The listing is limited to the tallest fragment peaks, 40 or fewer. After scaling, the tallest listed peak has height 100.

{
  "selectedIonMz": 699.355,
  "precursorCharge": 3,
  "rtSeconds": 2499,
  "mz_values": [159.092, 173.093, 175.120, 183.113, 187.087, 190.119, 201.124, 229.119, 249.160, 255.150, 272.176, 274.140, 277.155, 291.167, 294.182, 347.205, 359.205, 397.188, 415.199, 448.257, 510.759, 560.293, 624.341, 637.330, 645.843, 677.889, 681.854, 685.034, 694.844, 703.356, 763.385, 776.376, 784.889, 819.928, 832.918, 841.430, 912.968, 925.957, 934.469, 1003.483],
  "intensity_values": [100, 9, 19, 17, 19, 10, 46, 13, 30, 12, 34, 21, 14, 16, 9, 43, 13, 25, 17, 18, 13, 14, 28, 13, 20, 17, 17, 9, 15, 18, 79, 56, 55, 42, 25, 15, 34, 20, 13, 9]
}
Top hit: EVWIYDK(carb)VSTDRVDTAR (prob. 0.85)
Molecular formula: C91H142N26O31
Monoisotopic mass: 2095.0334 Da
Explained intensity: 62%
Protein: Lipoprotein SmpA/OmlA domain-containing protein (NITINOP_3325, A0A0S4KY91)
Neutral mass: 2095.043 Da
Order not fixed by the main ion series: E1-V2, S9-D11, R12-D14
Marked peaks:
mz,ion
159.092,imm(W)
776.376,y13-NH3++
784.889,y13++
201.124,a2
347.205,y3
249.160,IY-CO internal
397.188,b3-H2O
832.918,y14-NH3++
925.957,b15++
645.843,y11++
175.120,y1
703.356,y12++
415.199,b3
841.430,y14++
694.844,y12-NH3++
277.155,IY internal
560.293,y10++
510.759,y9++
934.469,y15++
359.205,y6++
229.119,b2
637.330,y11-NH3++
173.093,TA internal
1003.483,y9-NH3

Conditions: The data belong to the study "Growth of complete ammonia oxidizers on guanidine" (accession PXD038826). The sample was obtained from Candidatus Nitrospira inopinata. Proteolytic enzyme: trypsin. Spectra were recorded on Q Exactive HF using HCD fragmentation.